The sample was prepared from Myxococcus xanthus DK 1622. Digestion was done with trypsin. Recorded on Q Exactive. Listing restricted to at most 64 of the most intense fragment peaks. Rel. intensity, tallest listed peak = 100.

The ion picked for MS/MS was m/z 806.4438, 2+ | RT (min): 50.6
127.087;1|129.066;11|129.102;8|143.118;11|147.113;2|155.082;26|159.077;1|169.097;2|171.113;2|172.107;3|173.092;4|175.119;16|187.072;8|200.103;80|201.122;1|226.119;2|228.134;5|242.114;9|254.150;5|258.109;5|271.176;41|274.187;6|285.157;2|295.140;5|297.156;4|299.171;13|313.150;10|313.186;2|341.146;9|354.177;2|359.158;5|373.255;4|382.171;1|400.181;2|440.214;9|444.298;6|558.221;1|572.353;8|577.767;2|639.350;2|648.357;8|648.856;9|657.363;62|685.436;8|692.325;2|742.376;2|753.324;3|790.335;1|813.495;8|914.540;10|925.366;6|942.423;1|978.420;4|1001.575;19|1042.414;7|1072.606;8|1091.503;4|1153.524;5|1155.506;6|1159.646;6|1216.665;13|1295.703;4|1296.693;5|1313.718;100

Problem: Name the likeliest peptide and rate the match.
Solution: {"AGAVPGSASTQLQAVVR": 0.99}

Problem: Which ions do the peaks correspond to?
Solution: y(1) at 175.119 | y(2) at 274.187 | y(3) at 373.255 | y(4) at 444.298 | y(5) at 572.353 | y(6) at 685.436 | y(7) at 813.495 | y(8) at 914.540 | y(9) at 1001.575 | y(10) at 1072.606 | y(11) at 1159.646 | y(12) at 1216.665 | y(13) at 1313.718 | y(13)++ at 657.363 | b(2) at 129.066 | b(3) at 200.103 | b(4) at 299.171 | y(13)-H2O at 1295.703 | y(13)-NH3 at 1296.693 | y(13)-H2O++ at 648.357 | a(3) at 172.107 | a(4) at 271.176 | int(PG-CO) at 127.087 | int(AV-CO) at 143.118 | int(PG) at 155.082 | int(SA) at 159.077 | int(AV) at 171.113 | int(GAV) at 228.134 | int(PGS) at 242.114 | int(VPG) at 254.150 | int(PGSA) at 313.150 | int(LQA) at 313.186 | int(PGSAS) at 400.181 | y(13)-H2O++ isotope at 648.856